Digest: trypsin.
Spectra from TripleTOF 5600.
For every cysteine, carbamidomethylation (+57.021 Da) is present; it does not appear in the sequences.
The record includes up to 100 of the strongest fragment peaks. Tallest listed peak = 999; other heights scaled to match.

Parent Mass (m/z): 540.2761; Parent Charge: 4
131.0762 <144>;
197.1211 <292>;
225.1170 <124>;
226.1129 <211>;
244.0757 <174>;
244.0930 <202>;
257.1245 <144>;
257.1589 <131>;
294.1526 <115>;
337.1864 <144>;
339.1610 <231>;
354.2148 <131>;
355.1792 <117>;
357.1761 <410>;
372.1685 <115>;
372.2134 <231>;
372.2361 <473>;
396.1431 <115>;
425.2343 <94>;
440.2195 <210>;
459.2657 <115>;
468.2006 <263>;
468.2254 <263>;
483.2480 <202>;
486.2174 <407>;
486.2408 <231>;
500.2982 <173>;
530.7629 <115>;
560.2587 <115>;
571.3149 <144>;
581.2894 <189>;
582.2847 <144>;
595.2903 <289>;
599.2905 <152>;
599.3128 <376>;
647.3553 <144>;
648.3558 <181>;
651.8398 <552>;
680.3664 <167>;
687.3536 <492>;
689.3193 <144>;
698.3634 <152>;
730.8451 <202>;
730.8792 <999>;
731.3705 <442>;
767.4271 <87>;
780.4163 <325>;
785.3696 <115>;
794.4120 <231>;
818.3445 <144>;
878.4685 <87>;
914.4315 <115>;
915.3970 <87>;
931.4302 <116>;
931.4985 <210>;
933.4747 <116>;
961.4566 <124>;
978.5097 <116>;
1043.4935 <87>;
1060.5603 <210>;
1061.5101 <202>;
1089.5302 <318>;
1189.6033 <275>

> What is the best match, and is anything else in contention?
ELNELVSAIEEHFFQPQK
Reliability: 99%

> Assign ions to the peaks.
y_2-18 257.16
b_3-18 339.16
y_3-18 354.21
b_3 357.18
b_4-18 468.20
y_4-17 483.25
b_4 486.22
y_8^2+ 530.76
int. HFFQ 560.26
b_5-18 581.29
b_5-17 582.28
y_9^2+ 595.29
b_5 599.31
y_5 647.36
y_10^2+ 651.84
b_6-18 680.37
y_11^2+ 687.35
b_6 698.36
y_6 794.41
b_16-18^2+ 933.47
y_8-17 1043.49

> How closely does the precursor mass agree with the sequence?
The error is +0.5 ppm, given a calculated m/z of 540.2758.

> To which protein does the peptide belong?
Phosphopentomutase (PGM2, Q96G03), residues 587 to 604.

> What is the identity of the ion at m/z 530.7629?
Peak at m/z 530.7629, assigned y_8^2+: the last 8 residues (EHFFQPQK), charge 2+.